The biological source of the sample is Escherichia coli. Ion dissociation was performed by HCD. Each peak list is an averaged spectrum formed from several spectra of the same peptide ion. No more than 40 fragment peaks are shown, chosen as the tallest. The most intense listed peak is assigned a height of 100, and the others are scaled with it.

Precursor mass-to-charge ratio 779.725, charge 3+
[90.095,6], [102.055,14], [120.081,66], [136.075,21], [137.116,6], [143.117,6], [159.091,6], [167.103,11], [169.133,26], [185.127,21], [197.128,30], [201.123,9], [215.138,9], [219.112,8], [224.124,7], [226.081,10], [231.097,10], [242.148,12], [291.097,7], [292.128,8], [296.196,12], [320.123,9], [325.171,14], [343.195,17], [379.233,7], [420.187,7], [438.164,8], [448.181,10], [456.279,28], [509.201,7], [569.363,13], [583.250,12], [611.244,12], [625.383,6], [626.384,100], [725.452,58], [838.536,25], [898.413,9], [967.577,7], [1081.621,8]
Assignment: NGF(deam)AGYPVVTEENELVGIITGR(cit)
Reliability: 45%
Alternatives: NGF(deam)AGYPVVTEEN(deam)ELVGIITGR (confidence 15%)
The fragments leave the site open.
Fragment ions, taking the likeliest candidate:
224.12 y4++
320.12 b3+
448.18 b5+
611.24 b6+
292.13 a3+
420.19 a5+
583.25 a6+
296.20 int PVV
102.06 immonium E
120.08 immonium F
136.08 immonium Y